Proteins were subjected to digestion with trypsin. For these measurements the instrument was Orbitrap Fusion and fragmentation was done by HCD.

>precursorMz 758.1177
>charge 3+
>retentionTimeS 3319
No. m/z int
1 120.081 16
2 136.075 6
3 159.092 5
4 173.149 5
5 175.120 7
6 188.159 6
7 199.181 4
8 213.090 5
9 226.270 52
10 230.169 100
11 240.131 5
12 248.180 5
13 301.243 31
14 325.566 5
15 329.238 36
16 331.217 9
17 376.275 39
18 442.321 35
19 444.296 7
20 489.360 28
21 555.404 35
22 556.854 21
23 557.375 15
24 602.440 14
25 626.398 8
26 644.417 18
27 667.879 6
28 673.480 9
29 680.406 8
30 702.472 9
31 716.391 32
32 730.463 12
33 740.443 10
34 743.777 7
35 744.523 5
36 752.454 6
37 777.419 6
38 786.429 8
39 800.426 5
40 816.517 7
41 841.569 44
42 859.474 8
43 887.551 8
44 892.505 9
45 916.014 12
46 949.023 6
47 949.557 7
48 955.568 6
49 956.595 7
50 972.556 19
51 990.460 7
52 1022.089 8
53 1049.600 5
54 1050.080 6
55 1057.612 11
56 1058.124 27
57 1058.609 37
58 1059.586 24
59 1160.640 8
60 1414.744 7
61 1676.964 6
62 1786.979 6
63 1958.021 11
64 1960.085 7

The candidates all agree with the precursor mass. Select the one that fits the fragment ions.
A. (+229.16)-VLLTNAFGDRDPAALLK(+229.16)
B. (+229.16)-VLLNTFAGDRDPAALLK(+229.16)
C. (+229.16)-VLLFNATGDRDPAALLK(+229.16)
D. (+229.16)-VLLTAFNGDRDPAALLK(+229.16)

C
The number of matched b and y ions is 19 for A, 19 for B, 21 for C and 19 for D.

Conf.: high, 99%
Assigned peaks: 120.081 Imm-F, 230.169 whole tag, 240.131 int PAA, 301.243 a1, 329.238 b1, 376.275 y1, 442.321 b2, 489.360 y2, 555.404 b3, 556.854 y8++, 602.440 y3, 673.480 y4, 702.472 b4, 716.391 b11++, 744.523 y5, 777.419 y13-NH3++, 800.426 b13++, 816.517 b5, 841.569 y6, 859.474 y14++, 887.551 b6, 892.505 b15++, 916.014 y15++, 956.595 y7, 972.556 y16++, 1160.640 b9, 1414.744 b11-NH3